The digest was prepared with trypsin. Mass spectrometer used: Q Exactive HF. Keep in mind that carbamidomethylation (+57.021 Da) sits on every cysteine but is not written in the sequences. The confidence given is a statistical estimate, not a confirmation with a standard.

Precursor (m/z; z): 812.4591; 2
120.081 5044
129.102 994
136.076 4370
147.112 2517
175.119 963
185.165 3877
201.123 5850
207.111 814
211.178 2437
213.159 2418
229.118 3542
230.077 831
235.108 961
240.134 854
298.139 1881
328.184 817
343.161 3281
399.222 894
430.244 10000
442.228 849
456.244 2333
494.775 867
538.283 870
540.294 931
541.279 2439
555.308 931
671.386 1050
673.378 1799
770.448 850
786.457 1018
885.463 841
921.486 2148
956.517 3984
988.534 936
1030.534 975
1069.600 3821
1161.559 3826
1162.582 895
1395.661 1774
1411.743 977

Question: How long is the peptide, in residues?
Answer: 14 residues.

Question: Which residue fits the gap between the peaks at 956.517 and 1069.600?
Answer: Difference 113.083, in line with leucine or isoleucine (L/I) (residue mass 113.084).

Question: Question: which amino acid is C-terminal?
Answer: K, lysine.

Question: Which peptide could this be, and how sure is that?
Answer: {"VLDNLLADVIQPWK": 0.99}

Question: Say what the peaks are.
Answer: 129.10 -> y1-H2O | 147.11 -> y1 | 185.17 -> a2 | 201.12 -> int LD-CO | 213.16 -> b2 | 229.12 -> int LD | 230.08 -> int DN | 328.18 -> b3 | 343.16 -> int LDN | 399.22 -> int LADV | 430.24 -> y3 | 442.23 -> b4 | 456.24 -> int LDNL | 538.28 -> b5-NH3 | 540.29 -> y4-H2O | 541.28 -> y4-NH3 | 555.31 -> b5 | 671.39 -> y5 | 770.45 -> y6 | 956.52 -> y8 | 1069.60 -> y9 | 1411.74 -> y12